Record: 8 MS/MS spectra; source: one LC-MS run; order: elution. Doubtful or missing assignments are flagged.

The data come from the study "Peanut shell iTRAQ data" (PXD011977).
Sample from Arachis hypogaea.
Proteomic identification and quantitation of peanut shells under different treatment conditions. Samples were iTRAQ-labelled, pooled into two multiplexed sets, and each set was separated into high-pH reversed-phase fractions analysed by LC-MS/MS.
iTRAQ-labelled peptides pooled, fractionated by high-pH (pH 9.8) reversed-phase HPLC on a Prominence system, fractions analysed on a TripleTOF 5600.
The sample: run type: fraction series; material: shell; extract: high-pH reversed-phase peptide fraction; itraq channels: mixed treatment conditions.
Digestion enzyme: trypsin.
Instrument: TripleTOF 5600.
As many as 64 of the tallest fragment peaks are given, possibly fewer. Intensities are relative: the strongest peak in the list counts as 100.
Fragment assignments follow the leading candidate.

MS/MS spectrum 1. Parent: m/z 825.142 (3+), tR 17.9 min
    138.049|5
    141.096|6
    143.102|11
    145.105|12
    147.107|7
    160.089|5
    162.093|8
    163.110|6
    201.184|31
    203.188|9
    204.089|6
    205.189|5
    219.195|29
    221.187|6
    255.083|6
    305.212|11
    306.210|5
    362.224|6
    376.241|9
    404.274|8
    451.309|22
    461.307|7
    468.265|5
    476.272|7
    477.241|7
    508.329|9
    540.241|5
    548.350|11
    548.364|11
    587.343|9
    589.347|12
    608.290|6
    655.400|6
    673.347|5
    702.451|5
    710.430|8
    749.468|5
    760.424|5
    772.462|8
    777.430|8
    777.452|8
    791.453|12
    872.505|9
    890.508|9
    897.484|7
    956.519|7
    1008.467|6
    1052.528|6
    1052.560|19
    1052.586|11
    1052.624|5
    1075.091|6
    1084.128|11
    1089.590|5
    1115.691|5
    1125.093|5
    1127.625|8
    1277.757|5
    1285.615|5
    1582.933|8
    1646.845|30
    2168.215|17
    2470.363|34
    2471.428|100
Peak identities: 362.224: b1 | 451.309: y1 | 476.272: b2 | 508.329: y2 | 589.347: b3 | 655.400: y3 | 710.430: b8²⁺ | 777.430: b5 | 791.453: y10²⁺ | 872.505: b6-H2O | 890.508: b6 | 1052.560: y8
Likeliest peptide: [iTRAQ8plex]-GNLTSLPK[iTRAQ8plex]PGGGEFGK[iTRAQ8plex] with an M+2 precursor
ID confidence: probable, 90%
Cleavages seen: 9 of 15 | Measured neutral mass: 2472.404 Da (M+2 peak)

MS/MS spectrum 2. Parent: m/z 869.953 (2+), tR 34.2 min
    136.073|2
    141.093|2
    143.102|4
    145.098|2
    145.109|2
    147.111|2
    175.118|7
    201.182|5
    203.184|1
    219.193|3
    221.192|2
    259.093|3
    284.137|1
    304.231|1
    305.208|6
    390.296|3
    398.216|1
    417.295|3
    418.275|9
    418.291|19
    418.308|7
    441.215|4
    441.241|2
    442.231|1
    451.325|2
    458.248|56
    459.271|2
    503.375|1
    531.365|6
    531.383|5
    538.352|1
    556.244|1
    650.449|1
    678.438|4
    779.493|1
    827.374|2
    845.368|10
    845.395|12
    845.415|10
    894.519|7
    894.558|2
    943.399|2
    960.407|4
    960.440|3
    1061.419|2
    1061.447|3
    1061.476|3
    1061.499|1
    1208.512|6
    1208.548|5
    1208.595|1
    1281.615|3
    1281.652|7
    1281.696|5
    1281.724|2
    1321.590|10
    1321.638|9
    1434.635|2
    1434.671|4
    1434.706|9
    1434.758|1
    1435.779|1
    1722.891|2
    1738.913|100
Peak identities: 175.118: y1 | 305.208: cleaved tag | 390.296: a1 | 418.291: b1 | 441.215: y3-NH3 | 458.248: y3 | 503.375: a2 | 531.383: b2 | 556.244: y4-NH3 | 650.449: a3 | 678.438: b3 | 779.493: b4 | 827.374: y7-H2O | 845.395: y7 | 894.519: b5 | 943.399: y8-NH3 | 960.407: y8 | 1061.476: y9 | 1208.548: y10 | 1281.652: b9 | 1321.638: y11
Likeliest peptide: [iTRAQ8plex]-IIFTN[Deamidated]GSQDPWR
ID confidence: confident, 99%
Cleavages seen: 7 of 11 | Measured neutral mass: 1737.891 Da

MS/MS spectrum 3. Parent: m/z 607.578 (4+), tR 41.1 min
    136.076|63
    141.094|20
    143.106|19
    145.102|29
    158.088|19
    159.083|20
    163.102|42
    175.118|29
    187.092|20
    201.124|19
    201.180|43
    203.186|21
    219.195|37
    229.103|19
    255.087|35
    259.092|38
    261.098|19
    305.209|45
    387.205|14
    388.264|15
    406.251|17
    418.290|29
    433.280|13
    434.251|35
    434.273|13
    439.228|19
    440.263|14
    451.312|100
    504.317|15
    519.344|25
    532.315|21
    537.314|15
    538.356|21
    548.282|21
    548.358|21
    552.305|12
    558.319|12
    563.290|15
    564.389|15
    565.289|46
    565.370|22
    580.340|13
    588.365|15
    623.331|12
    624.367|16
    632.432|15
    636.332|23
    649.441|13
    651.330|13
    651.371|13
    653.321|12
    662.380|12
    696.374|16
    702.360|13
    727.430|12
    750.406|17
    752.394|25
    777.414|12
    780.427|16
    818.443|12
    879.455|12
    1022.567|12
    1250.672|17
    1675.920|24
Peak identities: 136.076: Y immonium | 175.118: y1 | 305.209: cleaved tag | 434.251: b1 | 439.228: y3 | 552.305: y4 | 565.289: b2 | 636.332: b3 | 752.394: y6 | 780.427: b11²⁺ | 818.443: b5-H2O | 1675.920: y14
Likeliest peptide: [iTRAQ8plex]-EMAISEERPVLIEALTYR with an M+3 precursor
ID confidence: confident, 99%
Cleavages seen: 9 of 17 | Measured neutral mass: 2426.283 Da (M+3 peak)

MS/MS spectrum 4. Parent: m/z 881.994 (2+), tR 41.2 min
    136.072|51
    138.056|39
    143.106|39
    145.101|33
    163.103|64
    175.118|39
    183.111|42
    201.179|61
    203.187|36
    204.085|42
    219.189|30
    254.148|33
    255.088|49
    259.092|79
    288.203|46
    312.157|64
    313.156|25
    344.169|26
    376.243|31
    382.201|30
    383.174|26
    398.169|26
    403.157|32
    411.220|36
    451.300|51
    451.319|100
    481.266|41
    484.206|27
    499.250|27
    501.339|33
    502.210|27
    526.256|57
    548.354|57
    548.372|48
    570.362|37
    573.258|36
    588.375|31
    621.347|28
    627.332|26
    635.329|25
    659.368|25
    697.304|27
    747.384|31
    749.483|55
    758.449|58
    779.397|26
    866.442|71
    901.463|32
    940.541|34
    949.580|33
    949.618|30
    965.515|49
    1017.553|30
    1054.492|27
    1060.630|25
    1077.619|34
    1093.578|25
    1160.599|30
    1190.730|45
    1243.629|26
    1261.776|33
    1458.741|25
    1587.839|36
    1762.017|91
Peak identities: 451.319: y1 | 484.206: b5-H2O | 502.210: b5 | 573.258: b6 | 749.483: y4 | 949.580: y6 | 1060.630: y7-NH3 | 1190.730: y8 | 1261.776: y9
Likeliest peptide: SDIDAALQSLNALK[iTRAQ8plex]
ID confidence: likely, 65%
Measured neutral mass: 1761.973 Da

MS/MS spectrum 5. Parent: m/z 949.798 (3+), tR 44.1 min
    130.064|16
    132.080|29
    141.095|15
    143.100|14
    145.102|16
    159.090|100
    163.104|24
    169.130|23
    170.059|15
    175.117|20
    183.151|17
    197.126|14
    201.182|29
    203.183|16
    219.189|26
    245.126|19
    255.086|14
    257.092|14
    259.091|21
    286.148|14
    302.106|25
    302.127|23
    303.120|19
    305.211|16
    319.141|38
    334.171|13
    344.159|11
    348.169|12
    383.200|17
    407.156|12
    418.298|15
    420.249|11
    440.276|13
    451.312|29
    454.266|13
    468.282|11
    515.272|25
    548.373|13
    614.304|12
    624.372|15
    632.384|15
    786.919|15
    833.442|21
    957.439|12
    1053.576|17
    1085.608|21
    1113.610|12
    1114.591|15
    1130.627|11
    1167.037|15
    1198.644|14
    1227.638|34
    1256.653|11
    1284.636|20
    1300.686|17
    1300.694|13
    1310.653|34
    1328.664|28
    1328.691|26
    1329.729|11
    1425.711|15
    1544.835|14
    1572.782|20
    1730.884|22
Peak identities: 159.090: W immonium | 305.211: cleaved tag | 319.141: y2 | 440.276: a1 | 468.282: b1 | 624.372: b2 | 786.919: b11²⁺ | 1085.608: a7 | 1113.610: b7 | 1227.638: b8 | 1300.694: a9 | 1328.691: b9 | 1572.782: b11
Likeliest peptide: [iTRAQ8plex]-YRPSSAFNTPFWTTNSGNPVWN
ID confidence: likely, 65%
Measured neutral mass: 2846.372 Da

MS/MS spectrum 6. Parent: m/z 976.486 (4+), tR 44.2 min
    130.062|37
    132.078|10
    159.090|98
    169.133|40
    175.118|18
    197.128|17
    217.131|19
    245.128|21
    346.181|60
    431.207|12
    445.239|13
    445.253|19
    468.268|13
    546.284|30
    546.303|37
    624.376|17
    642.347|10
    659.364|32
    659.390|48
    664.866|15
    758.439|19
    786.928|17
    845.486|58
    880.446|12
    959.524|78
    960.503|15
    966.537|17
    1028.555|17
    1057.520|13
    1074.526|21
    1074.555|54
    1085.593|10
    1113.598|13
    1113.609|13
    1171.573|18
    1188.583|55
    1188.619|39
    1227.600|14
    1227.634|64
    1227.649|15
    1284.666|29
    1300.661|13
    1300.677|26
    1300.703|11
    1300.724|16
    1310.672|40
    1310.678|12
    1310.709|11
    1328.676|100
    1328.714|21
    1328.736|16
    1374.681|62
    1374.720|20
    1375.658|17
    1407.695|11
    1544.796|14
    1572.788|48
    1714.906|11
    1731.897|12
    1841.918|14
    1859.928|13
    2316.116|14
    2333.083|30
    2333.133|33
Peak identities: 159.090: W immonium | 169.133: int(PV-CO) | 175.118: y1 | 197.128: int(PV) | 217.131: int(PF-CO) | 245.128: int(PF) | 346.181: y3 | 431.207: int(PFW) | 445.253: y4 | 468.268: b1 | 546.303: y5 | 624.376: b2 | 642.347: y6-NH3 | 659.390: y6 | 758.439: y7 | 845.486: y8 | 959.524: y9 | 966.537: b6 | 1057.520: y10-NH3 | 1074.555: y10 | 1113.598: b7 | 1171.573: y11-NH3 | 1188.583: y11 | 1227.649: b8 | 1310.678: b9-H2O | 1328.676: b9 | 1374.681: y12 | 1572.788: b11 | 1841.918: b13-H2O | 1859.928: b13 | 2316.116: b18-NH3 | 2333.133: b18
Likeliest peptide: [iTRAQ8plex]-YRPSSAFNTPFWTTNSGNPVWNN[Deamidated]NSVLTVGNR
ID confidence: possible, 50%
Alternatives: [iTRAQ8plex]-YRPSSAFNTPFWTTNSGNPVWNNN[Deamidated]SVLTVGNR - possible, 50%
Measured neutral mass: 3901.915 Da

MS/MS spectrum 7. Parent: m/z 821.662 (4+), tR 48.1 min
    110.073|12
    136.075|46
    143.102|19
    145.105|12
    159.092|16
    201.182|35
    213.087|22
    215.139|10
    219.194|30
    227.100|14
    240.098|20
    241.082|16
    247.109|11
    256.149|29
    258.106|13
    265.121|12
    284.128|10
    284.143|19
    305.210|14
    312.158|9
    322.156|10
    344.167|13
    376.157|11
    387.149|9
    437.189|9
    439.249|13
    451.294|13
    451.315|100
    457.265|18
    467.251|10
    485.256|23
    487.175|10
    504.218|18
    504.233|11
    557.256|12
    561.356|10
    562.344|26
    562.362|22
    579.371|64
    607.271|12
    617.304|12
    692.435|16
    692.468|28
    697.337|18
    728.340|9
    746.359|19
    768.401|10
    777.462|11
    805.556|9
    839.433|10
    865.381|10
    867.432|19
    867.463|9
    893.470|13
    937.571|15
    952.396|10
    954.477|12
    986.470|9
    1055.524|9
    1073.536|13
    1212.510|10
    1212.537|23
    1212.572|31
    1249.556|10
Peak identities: 110.073: H immonium | 136.075: Y immonium | 159.092: W immonium | 312.158: int(PDV) | 322.156: int(SHP) | 451.315: y1 | 467.251: b4-H2O | 485.256: b4 | 562.344: y2-NH3 | 579.371: y2 | 692.468: y3 | 697.337: b6 | 746.359: int(PWYGIE) | 805.556: y4 | 867.432: b8 | 954.477: b9 | 1212.537: b11
Likeliest peptide: IFSHPDVASEEPWYGIEQEYTLLQK[iTRAQ8plex]
ID confidence: probable, 90%
Cleavages seen: 9 of 24 | Measured neutral mass: 3282.619 Da

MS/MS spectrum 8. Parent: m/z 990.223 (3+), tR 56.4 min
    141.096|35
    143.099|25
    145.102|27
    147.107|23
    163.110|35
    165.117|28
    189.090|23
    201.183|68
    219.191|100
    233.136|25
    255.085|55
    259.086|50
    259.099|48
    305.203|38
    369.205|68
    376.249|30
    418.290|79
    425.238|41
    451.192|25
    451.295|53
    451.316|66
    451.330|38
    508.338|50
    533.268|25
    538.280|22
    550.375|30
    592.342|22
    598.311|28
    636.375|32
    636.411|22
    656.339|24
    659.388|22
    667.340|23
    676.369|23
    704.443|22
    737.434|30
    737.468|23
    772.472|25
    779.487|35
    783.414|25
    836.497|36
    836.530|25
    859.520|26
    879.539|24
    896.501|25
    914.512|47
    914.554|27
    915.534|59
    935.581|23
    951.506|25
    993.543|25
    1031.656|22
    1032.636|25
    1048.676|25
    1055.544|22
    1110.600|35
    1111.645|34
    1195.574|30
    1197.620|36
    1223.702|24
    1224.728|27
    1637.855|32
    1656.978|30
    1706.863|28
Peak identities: 418.290: b1 | 451.316: y1 | 508.338: y2 | 737.434: y5 | 836.530: y6 | 896.501: b5-H2O | 914.512: b5 | 935.581: y7 | 1031.656: y8-NH3 | 1048.676: y8
Likeliest peptide: [iTRAQ8plex]-ITFTFPVIN[Deamidated]SSAYTALVVTGAGK[iTRAQ8plex] with an M+2 precursor
ID confidence: possible, 45%
Alternatives: [iTRAQ8plex]-ITFTFPVINSSAYTALVVTGAGK[iTRAQ8plex] with an M+3 precursor - possible, 40%
Measured neutral mass: 2967.647 Da (M+2 peak)